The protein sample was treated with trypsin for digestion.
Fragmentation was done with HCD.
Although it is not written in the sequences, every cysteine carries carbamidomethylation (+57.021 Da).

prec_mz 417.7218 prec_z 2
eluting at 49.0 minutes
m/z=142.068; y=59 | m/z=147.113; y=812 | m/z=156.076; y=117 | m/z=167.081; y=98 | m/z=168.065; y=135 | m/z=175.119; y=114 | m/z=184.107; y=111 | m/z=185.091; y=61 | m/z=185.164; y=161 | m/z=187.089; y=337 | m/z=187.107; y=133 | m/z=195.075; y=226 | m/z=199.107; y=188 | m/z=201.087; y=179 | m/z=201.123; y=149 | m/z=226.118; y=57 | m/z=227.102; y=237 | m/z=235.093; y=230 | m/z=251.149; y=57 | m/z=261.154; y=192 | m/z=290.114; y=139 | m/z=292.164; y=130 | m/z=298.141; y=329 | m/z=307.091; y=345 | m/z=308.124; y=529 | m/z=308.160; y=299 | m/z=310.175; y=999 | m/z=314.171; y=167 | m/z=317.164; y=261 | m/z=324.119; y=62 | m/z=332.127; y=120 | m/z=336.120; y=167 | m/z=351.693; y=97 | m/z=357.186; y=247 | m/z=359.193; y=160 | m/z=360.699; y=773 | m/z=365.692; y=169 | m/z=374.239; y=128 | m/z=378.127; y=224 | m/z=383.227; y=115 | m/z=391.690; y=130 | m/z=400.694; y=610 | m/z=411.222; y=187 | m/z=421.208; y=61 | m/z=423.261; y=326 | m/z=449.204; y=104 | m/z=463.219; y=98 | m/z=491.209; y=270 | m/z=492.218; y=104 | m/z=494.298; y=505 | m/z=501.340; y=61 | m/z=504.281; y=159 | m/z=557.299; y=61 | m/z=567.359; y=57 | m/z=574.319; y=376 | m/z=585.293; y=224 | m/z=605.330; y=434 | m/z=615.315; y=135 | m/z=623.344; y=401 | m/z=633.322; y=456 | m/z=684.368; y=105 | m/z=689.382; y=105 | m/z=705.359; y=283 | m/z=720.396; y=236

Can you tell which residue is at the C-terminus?
K, that is, lysine.

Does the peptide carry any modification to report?
No modifications to list.

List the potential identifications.
- NPEALYK (0.99)

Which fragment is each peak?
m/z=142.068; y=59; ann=? | m/z=147.113; y=812; ann=y1 | m/z=156.076; y=117; ann=? | m/z=167.081; y=98; ann=? | m/z=168.065; y=135; ann=? | m/z=175.119; y=114; ann=? | m/z=184.107; y=111; ann=a2 | m/z=185.091; y=61; ann=? | m/z=185.164; y=161; ann=? | m/z=187.089; y=337; ann=? | m/z=187.107; y=133; ann=? | m/z=195.075; y=226; ann=b2-NH3 | m/z=199.107; y=188; ann=? | m/z=201.087; y=179; ann=? | m/z=201.123; y=149; ann=? | m/z=226.118; y=57; ann=? | m/z=227.102; y=237; ann=? | m/z=235.093; y=230; ann=? | m/z=251.149; y=57; ann=? | m/z=261.154; y=192; ann=? | m/z=290.114; y=139; ann=? | m/z=292.164; y=130; ann=y2-H2O | m/z=298.141; y=329; ann=int. PEA | m/z=307.091; y=345; ann=? | m/z=308.124; y=529; ann=? | m/z=308.160; y=299; ann=? | m/z=310.175; y=999; ann=y2 | m/z=314.171; y=167; ann=int. EAL | m/z=317.164; y=261; ann=? | m/z=324.119; y=62; ann=b3-NH3 | m/z=332.127; y=120; ann=? | m/z=336.120; y=167; ann=? | m/z=351.693; y=97; ann=y6-H2O^2+ | m/z=357.186; y=247; ann=? | m/z=359.193; y=160; ann=? | m/z=360.699; y=773; ann=y6^2+ | m/z=365.692; y=169; ann=? | m/z=374.239; y=128; ann=? | m/z=378.127; y=224; ann=? | m/z=383.227; y=115; ann=? | m/z=391.690; y=130; ann=? | m/z=400.694; y=610; ann=? | m/z=411.222; y=187; ann=int. PEAL | m/z=421.208; y=61; ann=? | m/z=423.261; y=326; ann=y3 | m/z=449.204; y=104; ann=? | m/z=463.219; y=98; ann=? | m/z=491.209; y=270; ann=? | m/z=492.218; y=104; ann=? | m/z=494.298; y=505; ann=y4 | m/z=501.340; y=61; ann=? | m/z=504.281; y=159; ann=? | m/z=557.299; y=61; ann=? | m/z=567.359; y=57; ann=? | m/z=574.319; y=376; ann=? | m/z=585.293; y=224; ann=? | m/z=605.330; y=434; ann=y5-H2O | m/z=615.315; y=135; ann=? | m/z=623.344; y=401; ann=y5 | m/z=633.322; y=456; ann=? | m/z=684.368; y=105; ann=? | m/z=689.382; y=105; ann=? | m/z=705.359; y=283; ann=? | m/z=720.396; y=236; ann=y6

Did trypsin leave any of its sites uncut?
Missed sites: 0.